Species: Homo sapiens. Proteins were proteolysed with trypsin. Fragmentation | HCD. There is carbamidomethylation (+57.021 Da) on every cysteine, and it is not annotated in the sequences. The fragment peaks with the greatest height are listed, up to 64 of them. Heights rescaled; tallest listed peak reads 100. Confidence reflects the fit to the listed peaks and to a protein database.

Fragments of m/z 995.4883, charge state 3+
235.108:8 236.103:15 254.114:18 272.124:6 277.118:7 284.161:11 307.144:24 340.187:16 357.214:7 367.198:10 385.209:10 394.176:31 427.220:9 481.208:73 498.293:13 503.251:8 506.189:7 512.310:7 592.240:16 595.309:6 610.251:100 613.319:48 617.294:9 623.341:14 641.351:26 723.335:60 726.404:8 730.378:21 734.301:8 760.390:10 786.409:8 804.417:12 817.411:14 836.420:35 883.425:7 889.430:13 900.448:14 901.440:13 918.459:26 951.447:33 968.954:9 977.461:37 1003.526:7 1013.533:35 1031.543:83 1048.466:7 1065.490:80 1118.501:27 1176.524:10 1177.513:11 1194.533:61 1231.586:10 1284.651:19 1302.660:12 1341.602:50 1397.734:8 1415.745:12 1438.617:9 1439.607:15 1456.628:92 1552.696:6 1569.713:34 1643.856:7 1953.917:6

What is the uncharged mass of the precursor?
It comes to 2983.443 Da, via (m/z − 1.00728) × 3.

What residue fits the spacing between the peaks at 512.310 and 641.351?
A residue mass of 129.043, that of glutamate (E), matches the observed gap of 129.041.

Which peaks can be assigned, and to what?
* 307.144 = y2
* 394.176 = y3
* 481.208 = y4
* 610.251 = y5
* 723.335 = y6
* 836.420 = y7
* 951.447 = y8
* 1065.490 = y9
* 1194.533 = y10
* 1341.602 = y11
* 1456.628 = y12
* 1569.713 = y13
* 1953.917 = y17
* 977.461 = y17++
* 512.310 = b5
* 641.351 = b6
* 804.417 = b7
* 918.459 = b8
* 1031.543 = b9
* 1302.660 = b12
* 1415.745 = b13
* 1643.856 = b15
* 592.240 = y5-H2O
* 1048.466 = y9-NH3
* 1176.524 = y10-H2O
* 1177.513 = y10-NH3
* 1438.617 = y12-H2O
* 1439.607 = y12-NH3
* 1552.696 = y13-NH3
* 968.954 = y17-NH3++
* 284.161 = b3-H2O
* 623.341 = b6-H2O
* 786.409 = b7-H2O
* 900.448 = b8-H2O
* 901.440 = b8-NH3
* 1013.533 = b9-H2O
* 1284.651 = b12-H2O
* 1397.734 = b13-H2O
* 254.114 = int PSS-H2O
* 272.124 = int PSS
* 277.118 = int FE
* 340.187 = int PLE
* 385.209 = int LPSS
* 427.220 = int SPLE
* 498.293 = int PSSLL
* 503.251 = int PLEY
* 506.189 = int DFEN
* 613.319 = int PSSLLD
* 617.294 = int PLEYN
* 730.378 = int PLEYNL

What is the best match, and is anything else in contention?
1. LTSPLEYNLPSSLLDFENDLIESSCK: 99%

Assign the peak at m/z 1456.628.
The peak at m/z 1456.628 is the ion y12, which here means the last 12 residues (DFENDLIESSCK), charge 1+.